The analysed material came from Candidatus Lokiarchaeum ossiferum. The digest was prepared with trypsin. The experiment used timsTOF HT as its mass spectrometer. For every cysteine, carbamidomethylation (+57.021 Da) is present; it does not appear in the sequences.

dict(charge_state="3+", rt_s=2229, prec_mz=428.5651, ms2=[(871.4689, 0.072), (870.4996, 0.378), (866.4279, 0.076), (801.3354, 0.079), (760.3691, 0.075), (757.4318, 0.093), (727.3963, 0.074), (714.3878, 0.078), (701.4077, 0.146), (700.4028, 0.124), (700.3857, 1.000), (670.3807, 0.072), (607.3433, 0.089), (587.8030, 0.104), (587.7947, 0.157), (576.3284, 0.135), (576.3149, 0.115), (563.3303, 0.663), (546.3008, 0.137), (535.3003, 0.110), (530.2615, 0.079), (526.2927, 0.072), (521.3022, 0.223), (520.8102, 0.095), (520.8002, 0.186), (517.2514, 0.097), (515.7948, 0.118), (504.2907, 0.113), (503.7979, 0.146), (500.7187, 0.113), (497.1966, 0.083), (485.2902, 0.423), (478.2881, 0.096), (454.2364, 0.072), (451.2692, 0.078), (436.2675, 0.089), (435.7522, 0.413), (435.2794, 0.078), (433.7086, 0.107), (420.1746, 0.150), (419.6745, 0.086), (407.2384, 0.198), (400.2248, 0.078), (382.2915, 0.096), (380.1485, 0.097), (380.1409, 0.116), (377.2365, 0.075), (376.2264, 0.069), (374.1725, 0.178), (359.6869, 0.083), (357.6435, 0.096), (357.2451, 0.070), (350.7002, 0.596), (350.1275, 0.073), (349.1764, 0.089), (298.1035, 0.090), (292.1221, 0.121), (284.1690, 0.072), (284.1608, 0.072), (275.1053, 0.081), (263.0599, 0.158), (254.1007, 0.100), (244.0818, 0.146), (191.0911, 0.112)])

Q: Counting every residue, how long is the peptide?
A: 11 residues.

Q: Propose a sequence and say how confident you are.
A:
1. DQAVGIHQFIR (high, 99%)

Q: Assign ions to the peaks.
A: 700.3857 y_5 | 563.3303 y_4 | 350.7002 y_5 2+ | 485.2902 y_8 2+ | 435.7522 y_7 2+ | 870.4996 y_7 | 521.3022 y_9 2+ iso1 | 407.2384 y_6 2+ | 520.8002 y_9 2+ | 546.3008 y_4-NH3 | 576.3149 y_10-NH3 2+ | 298.1035 b_3-NH3 | 435.2794 y_3

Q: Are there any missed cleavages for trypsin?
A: The peptide contains none.

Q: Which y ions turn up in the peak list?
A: y3, y4, y5, y6, y7, y8 and y9.

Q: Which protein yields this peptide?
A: Helicase ATP-binding domain-containing protein (NEF87_001046, A0ABY6HQD2), residues 656 to 666.

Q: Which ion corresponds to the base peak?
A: The peak at m/z 700.3857 belongs to y_5, i.e. the last 5 residues (HQFIR), charge 1+.